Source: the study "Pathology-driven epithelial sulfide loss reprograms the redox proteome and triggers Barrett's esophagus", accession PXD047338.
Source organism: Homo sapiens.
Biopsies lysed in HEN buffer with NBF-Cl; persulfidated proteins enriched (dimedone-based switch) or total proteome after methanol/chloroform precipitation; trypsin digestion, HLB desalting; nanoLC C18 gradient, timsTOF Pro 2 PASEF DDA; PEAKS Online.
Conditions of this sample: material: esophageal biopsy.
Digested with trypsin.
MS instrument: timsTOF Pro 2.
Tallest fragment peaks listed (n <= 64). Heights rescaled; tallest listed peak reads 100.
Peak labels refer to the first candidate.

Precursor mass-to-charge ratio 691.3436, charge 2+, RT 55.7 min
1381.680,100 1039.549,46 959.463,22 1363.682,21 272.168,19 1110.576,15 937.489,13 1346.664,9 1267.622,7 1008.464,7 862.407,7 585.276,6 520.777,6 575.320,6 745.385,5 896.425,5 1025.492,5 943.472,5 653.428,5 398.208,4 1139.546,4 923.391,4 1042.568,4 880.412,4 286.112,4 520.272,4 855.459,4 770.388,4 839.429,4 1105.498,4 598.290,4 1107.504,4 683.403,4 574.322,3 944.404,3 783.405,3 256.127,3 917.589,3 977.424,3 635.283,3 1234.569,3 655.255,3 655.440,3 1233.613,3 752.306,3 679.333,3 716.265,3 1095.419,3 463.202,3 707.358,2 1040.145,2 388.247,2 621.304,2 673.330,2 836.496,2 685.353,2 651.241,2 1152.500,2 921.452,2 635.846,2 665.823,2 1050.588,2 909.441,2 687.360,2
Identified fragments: 1381.680 -> precursor, 1267.622 -> y11, 1008.464 -> y9-18, 1139.546 -> y10, 923.391 -> b8, 855.459 -> y8-18, 1107.504 -> b10, 574.322 -> y5, 977.424 -> b9-17, 679.333 -> b6, 388.247 -> y3, 685.353 -> y6-18
Peptide: NKLEGLEDALQK, carrying an aluminium ion in place of three protons (+23.958 Da) at an undetermined site - 40%
Observed mass: 1380.673 Da